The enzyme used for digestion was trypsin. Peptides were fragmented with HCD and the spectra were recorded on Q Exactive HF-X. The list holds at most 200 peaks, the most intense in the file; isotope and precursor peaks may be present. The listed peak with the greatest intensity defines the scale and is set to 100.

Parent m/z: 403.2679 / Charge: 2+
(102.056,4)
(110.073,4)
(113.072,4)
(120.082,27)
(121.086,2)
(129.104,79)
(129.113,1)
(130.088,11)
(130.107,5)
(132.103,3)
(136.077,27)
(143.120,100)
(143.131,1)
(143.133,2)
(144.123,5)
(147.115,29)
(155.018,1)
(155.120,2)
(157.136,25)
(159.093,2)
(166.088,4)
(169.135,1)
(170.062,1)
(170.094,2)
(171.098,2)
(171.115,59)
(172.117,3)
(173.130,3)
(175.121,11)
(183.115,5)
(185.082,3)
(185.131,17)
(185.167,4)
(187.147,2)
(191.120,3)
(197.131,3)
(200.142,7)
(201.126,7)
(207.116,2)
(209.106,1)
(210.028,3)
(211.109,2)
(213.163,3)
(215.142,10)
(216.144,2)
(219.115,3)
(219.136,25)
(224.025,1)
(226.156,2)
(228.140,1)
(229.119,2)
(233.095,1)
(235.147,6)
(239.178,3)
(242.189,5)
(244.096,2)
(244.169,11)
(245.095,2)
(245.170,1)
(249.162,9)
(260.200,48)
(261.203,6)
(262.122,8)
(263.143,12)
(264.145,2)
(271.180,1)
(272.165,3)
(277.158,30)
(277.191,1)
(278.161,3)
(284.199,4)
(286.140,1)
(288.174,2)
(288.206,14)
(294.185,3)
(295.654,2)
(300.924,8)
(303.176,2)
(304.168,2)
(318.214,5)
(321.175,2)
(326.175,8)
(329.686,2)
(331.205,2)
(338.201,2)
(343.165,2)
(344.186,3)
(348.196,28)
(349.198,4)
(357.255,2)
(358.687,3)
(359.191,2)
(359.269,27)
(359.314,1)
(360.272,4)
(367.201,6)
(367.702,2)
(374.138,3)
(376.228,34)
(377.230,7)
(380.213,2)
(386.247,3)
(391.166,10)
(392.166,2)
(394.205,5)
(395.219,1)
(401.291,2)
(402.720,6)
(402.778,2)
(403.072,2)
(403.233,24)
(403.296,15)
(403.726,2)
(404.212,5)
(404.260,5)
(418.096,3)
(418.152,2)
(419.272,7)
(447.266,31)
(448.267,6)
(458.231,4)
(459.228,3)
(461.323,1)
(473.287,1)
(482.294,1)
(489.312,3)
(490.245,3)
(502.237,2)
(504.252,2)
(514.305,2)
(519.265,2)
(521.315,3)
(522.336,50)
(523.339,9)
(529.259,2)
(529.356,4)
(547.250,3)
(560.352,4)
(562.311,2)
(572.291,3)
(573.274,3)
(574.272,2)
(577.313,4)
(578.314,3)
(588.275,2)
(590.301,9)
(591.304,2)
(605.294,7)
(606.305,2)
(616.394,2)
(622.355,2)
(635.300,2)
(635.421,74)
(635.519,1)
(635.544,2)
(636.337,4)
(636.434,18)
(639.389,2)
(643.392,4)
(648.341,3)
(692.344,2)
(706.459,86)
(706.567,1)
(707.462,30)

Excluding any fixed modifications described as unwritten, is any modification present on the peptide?
Modifications to report: none.

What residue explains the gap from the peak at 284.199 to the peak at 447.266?
Gap of 163.067 observed, consistent with residue mass 163.063 for tyrosine (Y).

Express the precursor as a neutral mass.
804.521 Da, which is the difference m/z − 1.00728 multiplied by 2.

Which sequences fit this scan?
VAIYVIK
Probability: 99%
Competing matches: -

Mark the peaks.
129.104: y1-H2O | 130.088: y1-NH3 | 130.107: y1-H2O 13C | 136.077: immonium Y | 143.120: a2 | 144.123: a2 13C | 147.115: y1 | 157.136: internal AI-CO | 171.115: b2 | 172.117: b2 13C | 185.131: internal AI | 185.167: internal VI-CO | 213.163: internal VI | 235.147: internal YV-CO | 242.189: y2-H2O | 249.162: internal IY-CO | 260.200: y2 | 261.203: y2 13C | 263.143: internal YV | 264.145: internal YV 13C | 277.158: internal IY | 278.161: internal IY 13C | 284.199: b3 | 318.214: y5²⁺ | 348.196: internal AIY | 349.198: internal AIY 13C | 359.269: y3 | 360.272: y3 13C | 376.228: internal IYV | 377.230: internal IYV 13C | 419.272: a4 | 447.266: b4 | 448.267: b4 13C | 489.312: internal IYVI | 522.336: y4 | 523.339: y4 13C | 635.421: y5 | 706.459: y6 | 707.462: y6 13C

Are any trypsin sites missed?
There are none.

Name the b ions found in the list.
b2, b3 and b4.

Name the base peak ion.
m/z 143.120: a2, the first 2 residues (VA), charge 1+, minus CO.